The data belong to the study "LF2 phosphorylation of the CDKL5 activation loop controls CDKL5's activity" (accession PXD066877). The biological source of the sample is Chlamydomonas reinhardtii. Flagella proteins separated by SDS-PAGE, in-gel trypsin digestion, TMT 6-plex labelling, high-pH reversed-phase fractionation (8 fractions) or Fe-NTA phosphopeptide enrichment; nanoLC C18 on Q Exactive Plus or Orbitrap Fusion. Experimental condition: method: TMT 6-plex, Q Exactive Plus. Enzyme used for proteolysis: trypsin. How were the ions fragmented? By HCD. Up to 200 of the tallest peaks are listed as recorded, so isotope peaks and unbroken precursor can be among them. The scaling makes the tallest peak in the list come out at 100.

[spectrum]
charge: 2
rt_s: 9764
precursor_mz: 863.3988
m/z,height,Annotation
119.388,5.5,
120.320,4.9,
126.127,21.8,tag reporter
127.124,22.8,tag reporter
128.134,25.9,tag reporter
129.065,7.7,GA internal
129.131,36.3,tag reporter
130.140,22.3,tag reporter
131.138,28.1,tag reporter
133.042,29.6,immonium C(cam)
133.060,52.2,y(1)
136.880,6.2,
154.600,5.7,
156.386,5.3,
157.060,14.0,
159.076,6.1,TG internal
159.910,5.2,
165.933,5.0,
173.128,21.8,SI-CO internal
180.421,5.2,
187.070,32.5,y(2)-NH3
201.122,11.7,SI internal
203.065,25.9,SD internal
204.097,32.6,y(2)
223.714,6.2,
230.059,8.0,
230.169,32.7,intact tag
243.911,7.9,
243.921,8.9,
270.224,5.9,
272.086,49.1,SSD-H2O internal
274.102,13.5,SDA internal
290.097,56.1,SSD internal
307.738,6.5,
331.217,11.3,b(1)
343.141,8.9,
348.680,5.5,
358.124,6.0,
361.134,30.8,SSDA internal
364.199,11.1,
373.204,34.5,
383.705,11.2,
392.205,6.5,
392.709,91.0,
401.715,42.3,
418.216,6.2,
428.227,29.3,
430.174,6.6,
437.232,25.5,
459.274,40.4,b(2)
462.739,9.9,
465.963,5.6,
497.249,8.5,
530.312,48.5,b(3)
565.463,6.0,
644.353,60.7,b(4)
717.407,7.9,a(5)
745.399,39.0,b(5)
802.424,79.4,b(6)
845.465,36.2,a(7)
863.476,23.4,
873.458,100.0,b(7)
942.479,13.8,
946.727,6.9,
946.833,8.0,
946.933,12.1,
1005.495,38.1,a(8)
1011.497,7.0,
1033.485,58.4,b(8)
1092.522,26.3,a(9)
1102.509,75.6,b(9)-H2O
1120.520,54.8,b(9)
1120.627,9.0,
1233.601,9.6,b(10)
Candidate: [+229.1629]-TQANTGAC[+57.0215]SISSDAN
Probability correct: 99%
Formula: C64[13C]4H113N20[15N]O29S | Calculated mass: 1724.7838 Da | Precursor error: -0.5 ppm | Share of listed intensity explained: 72% | Backbone bonds with an ion: 12 of 14 | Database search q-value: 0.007 | Observed mass: 1724.783 Da